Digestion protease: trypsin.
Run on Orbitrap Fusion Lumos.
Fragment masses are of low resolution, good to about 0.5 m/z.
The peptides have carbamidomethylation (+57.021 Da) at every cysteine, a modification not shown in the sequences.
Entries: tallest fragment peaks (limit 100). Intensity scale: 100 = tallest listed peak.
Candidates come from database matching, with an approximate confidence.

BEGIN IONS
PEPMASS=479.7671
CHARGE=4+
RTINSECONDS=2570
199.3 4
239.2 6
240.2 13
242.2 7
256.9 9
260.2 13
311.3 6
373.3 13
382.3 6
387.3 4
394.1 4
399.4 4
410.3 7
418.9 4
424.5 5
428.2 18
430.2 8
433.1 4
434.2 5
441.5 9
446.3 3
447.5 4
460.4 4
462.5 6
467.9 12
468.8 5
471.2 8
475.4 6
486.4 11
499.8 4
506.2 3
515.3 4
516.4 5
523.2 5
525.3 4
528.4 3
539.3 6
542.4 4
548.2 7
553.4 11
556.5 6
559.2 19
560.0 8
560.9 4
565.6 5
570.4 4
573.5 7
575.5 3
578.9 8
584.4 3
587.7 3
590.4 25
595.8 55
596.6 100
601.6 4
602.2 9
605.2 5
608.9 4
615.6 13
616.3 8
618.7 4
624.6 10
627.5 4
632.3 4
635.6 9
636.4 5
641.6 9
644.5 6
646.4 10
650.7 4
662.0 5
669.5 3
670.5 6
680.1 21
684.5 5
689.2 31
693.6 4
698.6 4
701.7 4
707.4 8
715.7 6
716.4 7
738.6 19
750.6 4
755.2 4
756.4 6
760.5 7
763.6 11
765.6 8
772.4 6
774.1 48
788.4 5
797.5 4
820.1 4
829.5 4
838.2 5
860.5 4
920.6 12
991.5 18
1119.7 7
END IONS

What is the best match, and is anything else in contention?
IQKAVEQKACNCLLLK (0.99)

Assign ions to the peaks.
260.2 y2, 373.3 y3, 486.4 y4, 559.2 y14 3+, 595.8 y15-H2O 3+, 624.6 y10 2+, 646.4 y5, 669.5 b6, 680.1 y11-H2O 2+, 689.2 y11 2+, 738.6 y12 2+, 760.5 y6, 763.6 b13-H2O 2+, 774.1 y13 2+, 797.5 b7, 920.6 y7, 991.5 y8, 1119.7 y9